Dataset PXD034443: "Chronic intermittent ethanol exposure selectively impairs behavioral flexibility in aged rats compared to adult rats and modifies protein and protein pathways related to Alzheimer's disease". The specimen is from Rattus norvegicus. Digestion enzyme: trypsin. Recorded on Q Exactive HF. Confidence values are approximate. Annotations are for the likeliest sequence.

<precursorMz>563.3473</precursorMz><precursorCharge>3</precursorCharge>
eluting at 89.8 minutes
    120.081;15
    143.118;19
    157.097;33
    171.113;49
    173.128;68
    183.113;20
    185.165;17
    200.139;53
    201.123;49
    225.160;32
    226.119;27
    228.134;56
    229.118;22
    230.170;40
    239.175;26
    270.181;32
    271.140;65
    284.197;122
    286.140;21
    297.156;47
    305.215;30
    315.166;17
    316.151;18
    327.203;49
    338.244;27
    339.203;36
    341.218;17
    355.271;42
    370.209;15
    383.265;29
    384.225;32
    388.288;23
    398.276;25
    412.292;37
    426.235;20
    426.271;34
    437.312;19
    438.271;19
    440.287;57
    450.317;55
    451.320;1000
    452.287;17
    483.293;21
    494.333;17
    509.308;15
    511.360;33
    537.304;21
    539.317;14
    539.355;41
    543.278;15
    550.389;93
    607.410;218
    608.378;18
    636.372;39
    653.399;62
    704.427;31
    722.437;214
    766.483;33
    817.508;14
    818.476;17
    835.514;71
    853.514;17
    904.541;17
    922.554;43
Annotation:
143.118 a2+
157.097 internal VG
171.113 b2+
173.128 internal LS-CO
183.113 internal LS-H2O
200.139 internal NL-CO
201.123 internal LS
228.134 internal NL
229.118 internal LD
270.181 internal GLV
271.140 internal GVN
284.197 b3+
286.140 internal LDG
297.156 internal NLS-H2O
305.215 intact tag
315.166 internal NLS
316.151 internal SLD
327.203 internal VNL
355.271 a4+
370.209 internal VGVN
383.265 b4+
384.225 internal GVNL
412.292 a5+
440.287 b5+
451.320 y1+
511.360 a6+
539.355 b6+
550.389 y2+
607.410 y3+
636.372 b7-NH3+
653.399 b7+
704.427 y4-H2O+
722.437 y4+
766.483 b8+
817.508 y5-H2O+
835.514 y5+
853.514 b9+
904.541 y6-H2O+
922.554 y6+
Top hit: LGLVGVNLSLDGVK(tmtpro)
Chance of being right: 99%
Close rivals: -
Elemental formula: C70[13C]7H135N17[15N]2O22 | Calculated monoisotopic mass: 1687.0205 Da | Matched intensity: 83% | Bonds covered: 12 of 13 | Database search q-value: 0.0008 | Organism: Rattus norvegicus